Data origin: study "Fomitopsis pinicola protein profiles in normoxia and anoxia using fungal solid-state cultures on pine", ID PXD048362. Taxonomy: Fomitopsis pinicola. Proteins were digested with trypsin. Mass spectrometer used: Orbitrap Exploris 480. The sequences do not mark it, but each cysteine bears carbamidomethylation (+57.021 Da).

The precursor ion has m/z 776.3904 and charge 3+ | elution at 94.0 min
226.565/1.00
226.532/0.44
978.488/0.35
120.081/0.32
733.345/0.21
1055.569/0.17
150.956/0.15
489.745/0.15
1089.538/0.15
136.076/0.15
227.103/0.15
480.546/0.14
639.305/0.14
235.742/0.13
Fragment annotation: y5 (639.305); y8 (978.488); y8(2+) (489.745); b9 (1089.538); imm(F) (120.081)
Possible sequences:
  QEHPQIIQDFLPEIEEFSK (60%)
  anything else (40%)
Measured neutral mass: 2326.149 Da